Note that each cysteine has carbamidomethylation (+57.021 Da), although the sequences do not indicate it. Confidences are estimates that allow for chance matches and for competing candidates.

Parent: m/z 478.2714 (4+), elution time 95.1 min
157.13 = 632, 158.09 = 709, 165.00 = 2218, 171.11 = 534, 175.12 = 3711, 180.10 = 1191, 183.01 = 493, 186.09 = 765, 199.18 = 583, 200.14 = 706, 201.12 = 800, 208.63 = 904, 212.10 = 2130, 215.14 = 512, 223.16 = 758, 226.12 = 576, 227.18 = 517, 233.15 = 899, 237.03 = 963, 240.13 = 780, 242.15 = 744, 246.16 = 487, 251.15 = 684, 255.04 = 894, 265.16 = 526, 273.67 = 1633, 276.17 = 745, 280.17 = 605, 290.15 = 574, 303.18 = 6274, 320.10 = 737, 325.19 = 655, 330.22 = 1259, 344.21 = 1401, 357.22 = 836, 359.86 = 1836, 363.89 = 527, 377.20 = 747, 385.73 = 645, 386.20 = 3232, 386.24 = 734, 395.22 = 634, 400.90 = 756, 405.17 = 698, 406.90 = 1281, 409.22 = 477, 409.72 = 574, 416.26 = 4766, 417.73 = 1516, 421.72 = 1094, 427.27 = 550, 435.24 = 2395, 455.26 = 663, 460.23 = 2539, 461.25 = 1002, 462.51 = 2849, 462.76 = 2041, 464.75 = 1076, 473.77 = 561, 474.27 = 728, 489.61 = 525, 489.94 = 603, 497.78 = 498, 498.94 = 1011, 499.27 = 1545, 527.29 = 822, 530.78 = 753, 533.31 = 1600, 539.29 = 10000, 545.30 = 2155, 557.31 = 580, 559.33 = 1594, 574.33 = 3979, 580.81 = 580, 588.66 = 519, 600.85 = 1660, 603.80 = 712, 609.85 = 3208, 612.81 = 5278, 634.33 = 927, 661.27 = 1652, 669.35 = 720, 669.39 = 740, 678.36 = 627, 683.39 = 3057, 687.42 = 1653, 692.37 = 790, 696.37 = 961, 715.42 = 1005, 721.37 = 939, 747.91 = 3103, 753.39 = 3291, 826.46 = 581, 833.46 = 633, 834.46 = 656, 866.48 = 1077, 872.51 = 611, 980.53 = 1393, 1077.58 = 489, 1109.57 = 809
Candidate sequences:
1. (+42.01)-SKKPPNRPGITFEIGAR	near certain
Modified residues: acetylation on the N-terminus
Elemental formula: C85H140N26O24
Theoretical neutral mass: 1909.0534 Da
Precursor error: +1.6 ppm
Bond coverage: 10 of 16
Protein match: PHD finger protein 20-like protein 1 (PHF20L1, A8MW92)
Position in protein: 2-18
Precursor neutral mass: 1909.056 Da
Residues whose order the peaks leave open: S1-K3, P5-P8, G9-I10
Assigned peaks: 303.18 is y3, 416.26 is y4, 175.12 is y1, 609.85 is b11++, 747.91 is b13++, 683.39 is b12++, 545.30 is y5, 600.85 is b11-H2O++, 559.33 is b10++, 499.27 is b13+++ M+1, 406.90 is b11+++, 498.94 is b13+++, 208.63 is y4++, 527.29 is y5-H2O, 692.37 is y6, 240.13 is b2-H2O, 242.15 is b4++, 386.24 is b3, 474.27 is b8++, 158.09 is y1-NH3, 834.46 is b7-NH3 M+1, 833.46 is b7-NH3, 473.77 is precursor-H2O++++, 246.16 is y2

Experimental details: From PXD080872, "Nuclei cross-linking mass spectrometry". Biological source: Homo sapiens. Structural interactome profiling of the nuclear pore complex by cross-linking mass spectrometry on intact nuclei isolated from HEK293 cells. Nuclei were cross-linked with an enrichable cross-linker, and the cross-linked peptides were enriched and fractionated before LC-MS. Conditions of this sample: run type: fraction series; strain: HEK293; material: isolated nuclei; treatment: cross-linked with Azide-A-DSBSO; dose: 4 mM; extract: DBCO-enriched cross-linked peptides. The peptides result from digestion with trypsin. Acquisition details: instrument Orbitrap Exploris 480, fragmentation HCD.